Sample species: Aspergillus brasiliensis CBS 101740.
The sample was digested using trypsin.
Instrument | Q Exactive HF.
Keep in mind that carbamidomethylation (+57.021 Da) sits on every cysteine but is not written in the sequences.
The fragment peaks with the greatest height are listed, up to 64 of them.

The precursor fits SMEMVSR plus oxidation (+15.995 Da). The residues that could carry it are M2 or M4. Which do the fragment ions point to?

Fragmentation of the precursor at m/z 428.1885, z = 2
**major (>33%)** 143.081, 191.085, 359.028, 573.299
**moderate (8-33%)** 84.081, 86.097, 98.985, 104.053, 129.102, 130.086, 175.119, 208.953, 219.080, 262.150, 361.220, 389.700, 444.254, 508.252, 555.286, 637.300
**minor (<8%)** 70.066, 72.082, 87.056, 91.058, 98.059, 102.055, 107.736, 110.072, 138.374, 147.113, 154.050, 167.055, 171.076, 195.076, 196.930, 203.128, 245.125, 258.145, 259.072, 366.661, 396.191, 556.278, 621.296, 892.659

It sits on M4: SMEM(ox)VSR. Evidence: b2 at 219.080, y4 at 508.252 and y5 at 637.300. Fits M4. Does not fit M2.

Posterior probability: 0.99
Annotation: {"imm V": 72.082, "imm E": 102.055, "imm M": 104.053, "y1": 175.119, "a2": 191.085, "b2": 219.080, "y2-NH3": 245.125, "y2": 262.150, "y3": 361.220, "parent-CH4SO²⁺": 396.191, "y4-CH4SO": 444.254, "y4": 508.252, "y5-CH4SO": 573.299, "y5": 637.300}